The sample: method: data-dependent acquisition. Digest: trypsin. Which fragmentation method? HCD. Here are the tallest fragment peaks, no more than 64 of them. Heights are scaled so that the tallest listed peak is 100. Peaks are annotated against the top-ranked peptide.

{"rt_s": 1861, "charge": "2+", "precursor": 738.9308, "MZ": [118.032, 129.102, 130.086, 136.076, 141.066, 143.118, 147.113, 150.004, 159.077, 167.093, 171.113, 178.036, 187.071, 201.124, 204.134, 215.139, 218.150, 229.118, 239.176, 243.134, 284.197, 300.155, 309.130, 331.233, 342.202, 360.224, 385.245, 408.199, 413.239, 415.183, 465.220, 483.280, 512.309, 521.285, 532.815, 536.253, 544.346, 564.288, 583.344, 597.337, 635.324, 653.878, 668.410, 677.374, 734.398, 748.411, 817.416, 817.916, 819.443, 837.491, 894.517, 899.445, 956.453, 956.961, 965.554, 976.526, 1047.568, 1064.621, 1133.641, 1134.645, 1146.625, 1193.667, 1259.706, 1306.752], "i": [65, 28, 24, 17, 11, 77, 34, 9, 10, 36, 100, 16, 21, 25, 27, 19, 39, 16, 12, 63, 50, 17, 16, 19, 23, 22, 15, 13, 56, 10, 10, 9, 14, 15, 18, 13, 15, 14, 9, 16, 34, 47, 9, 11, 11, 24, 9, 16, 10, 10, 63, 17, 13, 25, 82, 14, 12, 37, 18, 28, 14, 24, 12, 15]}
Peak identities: y1 at 147.113; y2 at 218.150; y3 at 331.233; y5 at 544.346; y7 at 837.491; y8 at 894.517; y9 at 965.554; y9(2+) at 483.280; y10 at 1064.621; y10(2+) at 532.815; y11 at 1193.667; y11(2+) at 597.337; y12 at 1306.752; y12(2+) at 653.878; b2 at 171.113; b3 at 284.197; b4 at 413.239; b5 at 512.309; b6 at 583.344; b10 at 1047.568; b11 at 1146.625; b12 at 1259.706; y1-H2O at 129.102; y1-NH3 at 130.086; y2-NH3 at 201.124; a2 at 143.118; a4 at 385.245; int LE-CO at 215.139; int EV at 229.118; int LE at 243.134; int EVA at 300.155; int H[Carbamidomethyl]N at 309.130; int VLE at 342.202; int VH[Carbamidomethyl]N at 408.199; int GVH[Carbamidomethyl]N at 465.220; int H[Carbamidomethyl]NVL at 521.285
Sequence: AVLEVAGVH[Carbamidomethyl]NVLAK (prob. 75%)
Neutral mass: 1475.847 Da